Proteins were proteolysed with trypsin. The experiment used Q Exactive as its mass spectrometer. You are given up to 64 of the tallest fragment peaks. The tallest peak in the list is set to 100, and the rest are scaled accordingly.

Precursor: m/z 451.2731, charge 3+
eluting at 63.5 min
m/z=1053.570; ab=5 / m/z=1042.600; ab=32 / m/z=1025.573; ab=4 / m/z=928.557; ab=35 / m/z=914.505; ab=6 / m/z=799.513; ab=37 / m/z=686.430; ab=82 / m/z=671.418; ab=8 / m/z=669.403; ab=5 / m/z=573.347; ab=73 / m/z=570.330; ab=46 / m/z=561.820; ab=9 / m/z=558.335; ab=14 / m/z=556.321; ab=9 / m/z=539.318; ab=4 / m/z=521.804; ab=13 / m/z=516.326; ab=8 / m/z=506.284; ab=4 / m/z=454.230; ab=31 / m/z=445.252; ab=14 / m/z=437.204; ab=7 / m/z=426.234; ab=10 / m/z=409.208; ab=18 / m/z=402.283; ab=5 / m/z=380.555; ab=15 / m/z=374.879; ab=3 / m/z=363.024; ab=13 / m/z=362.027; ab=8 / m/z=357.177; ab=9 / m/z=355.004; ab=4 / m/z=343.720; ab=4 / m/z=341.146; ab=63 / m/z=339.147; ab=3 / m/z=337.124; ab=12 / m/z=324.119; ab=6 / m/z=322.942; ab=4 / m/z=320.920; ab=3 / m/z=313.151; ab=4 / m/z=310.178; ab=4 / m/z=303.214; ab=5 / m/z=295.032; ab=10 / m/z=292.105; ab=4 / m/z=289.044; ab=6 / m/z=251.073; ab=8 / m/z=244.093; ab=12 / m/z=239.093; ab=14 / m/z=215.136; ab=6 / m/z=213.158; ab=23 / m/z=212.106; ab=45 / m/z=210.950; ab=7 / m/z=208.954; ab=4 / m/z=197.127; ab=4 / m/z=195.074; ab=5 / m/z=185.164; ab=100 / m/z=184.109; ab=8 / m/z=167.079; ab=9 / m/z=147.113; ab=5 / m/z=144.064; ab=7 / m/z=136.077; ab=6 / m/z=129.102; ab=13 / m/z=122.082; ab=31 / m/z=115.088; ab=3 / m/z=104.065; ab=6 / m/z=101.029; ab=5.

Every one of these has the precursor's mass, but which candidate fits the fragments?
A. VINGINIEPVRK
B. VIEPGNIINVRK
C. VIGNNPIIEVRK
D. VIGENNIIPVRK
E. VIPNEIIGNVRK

Choice E (VIPNEIIGNVRK). b and y ions matched in the spectrum: 5 for A, 6 for B, 5 for C, 5 for D and 13 for E.

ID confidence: very high
Annotation: 129.102 y(1)-H2O; 147.113 y(1); 185.164 a(2); 213.158 b(2); 244.093 NE internal; 303.214 y(2); 341.146 PNE internal; 343.720 y(6)^2; 357.177 NEI internal; 380.555 y(10)^3; 402.283 y(3); 454.230 IPNE internal; 516.326 y(4); 521.804 y(9)^2; 556.321 y(5)-NH3; 561.820 y(10)-NH3^2; 570.330 y(10)^2; 573.347 y(5); 669.403 y(6)-NH3; 686.430 y(6); 799.513 y(7); 928.557 y(8); 1025.573 y(9)-NH3; 1042.600 y(9)